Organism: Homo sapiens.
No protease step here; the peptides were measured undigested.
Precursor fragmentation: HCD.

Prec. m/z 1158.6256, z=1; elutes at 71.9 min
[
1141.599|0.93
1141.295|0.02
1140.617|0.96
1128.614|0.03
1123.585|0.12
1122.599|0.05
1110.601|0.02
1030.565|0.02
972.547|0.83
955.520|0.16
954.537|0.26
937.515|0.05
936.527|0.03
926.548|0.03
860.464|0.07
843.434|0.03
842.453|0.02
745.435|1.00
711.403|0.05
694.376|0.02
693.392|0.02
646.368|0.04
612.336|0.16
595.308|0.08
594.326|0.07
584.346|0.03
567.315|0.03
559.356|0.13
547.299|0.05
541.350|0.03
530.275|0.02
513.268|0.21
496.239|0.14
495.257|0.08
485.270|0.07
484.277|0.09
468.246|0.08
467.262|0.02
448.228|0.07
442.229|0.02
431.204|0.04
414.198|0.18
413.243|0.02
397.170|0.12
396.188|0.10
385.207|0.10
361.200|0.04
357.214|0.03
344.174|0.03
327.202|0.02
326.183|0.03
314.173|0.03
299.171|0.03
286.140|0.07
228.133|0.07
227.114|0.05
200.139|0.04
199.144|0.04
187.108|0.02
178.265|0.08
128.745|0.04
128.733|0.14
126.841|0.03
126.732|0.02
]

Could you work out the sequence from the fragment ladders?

Charge 1+ and m/z 1158.6256 put the neutral mass of the precursor at 1157.618 Da.

y series, C-terminal residue first, counted from water plus a proton (19.018):
y2 361.200: +342.182 = a mass that would fit R + W
y3 448.228: +87.028 = S
y4 547.299: +99.071 = V
y5 646.368: +99.069 = V
y6 745.435: +99.067 = V
y7 860.464: +115.029 = D
y9 1030.565: +170.101 = a mass that would fit A + V, or G + L/I
Spacing between the final y ion and MH+: 128.06 = Q

b ions, from the N-terminus, starting at a proton (1.007):
b2 228.133: +227.126 = a mass that would fit A + R, or L/I + N, or Q + V
b3 299.171: +71.038 = A
b4 414.198: +115.027 = D
b5 513.268: +99.070 = V
b6 612.336: +99.068 = V
b7 711.403: +99.067 = V
b9 954.537: +243.134 = a mass that would fit D + K, or R + S
Gap between the last b ion and the whole peptide (MH+, less water): 186.08 = W

Between the cleavages of b 228.133 and y 1030.565, by the precursor mass: 99.07 = V
Between the cleavages of b 954.537 and y 361.200, by the precursor mass: 156.10 = R

Calculated mass 1157.619 Da; matched peptide QVADVVVSRW.

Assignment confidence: 0.99
Peak annotations: {"361.200": "y2", "448.228": "y3", "547.299": "y4", "646.368": "y5", "745.435": "y6", "860.464": "y7", "1030.565": "y9", "228.133": "b2", "299.171": "b3", "414.198": "b4", "513.268": "b5", "612.336": "b6", "711.403": "b7", "954.537": "b9", "842.453": "y7-H2O", "843.434": "y7-NH3", "495.257": "b5-H2O", "496.239": "b5-NH3", "594.326": "b6-H2O", "595.308": "b6-NH3", "693.392": "b7-H2O", "694.376": "b7-NH3", "936.527": "b9-H2O", "937.515": "b9-NH3", "200.139": "a2", "485.270": "a5", "1140.617": "precursor-H2O", "1141.599": "precursor-NH3", "187.108": "int(VS)", "199.144": "int(VV)", "286.140": "int(VAD)", "314.173": "int(DVV)", "385.207": "int(VADV)"}